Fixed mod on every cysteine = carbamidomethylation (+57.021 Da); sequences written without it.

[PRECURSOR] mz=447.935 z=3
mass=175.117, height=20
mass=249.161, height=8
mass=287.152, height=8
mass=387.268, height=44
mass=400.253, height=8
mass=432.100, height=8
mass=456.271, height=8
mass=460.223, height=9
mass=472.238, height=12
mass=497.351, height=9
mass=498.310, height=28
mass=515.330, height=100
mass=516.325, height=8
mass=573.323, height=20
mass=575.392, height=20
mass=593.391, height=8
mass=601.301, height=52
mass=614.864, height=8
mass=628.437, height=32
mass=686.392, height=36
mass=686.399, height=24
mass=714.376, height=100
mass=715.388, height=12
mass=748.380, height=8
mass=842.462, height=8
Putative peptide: ISRDELLQVLR
ID confidence: 99%
Cleavages seen: 6 of 10
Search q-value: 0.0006
Source protein: Calcineurin B homologous protein 1 (Chp1, P61022)
Organism: Mus musculus
Observed mass: 1340.783 Da
Fragment matches:
- y1, 175.117
- y3, 387.268
- y4-17, 498.310
- y4, 515.330
- b5, 601.301
- y10^2, 614.864
- b6, 714.376

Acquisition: The origin of the sample is Mus musculus. Liver and kidney membrane fractions (crude and plasma membrane), digested and analysed on a TripleTOF 5600 in information-dependent acquisition mode. Sample conditions: material: kidney. Proteins were digested with trypsin. What were the spectra measured on? TripleTOF 5600.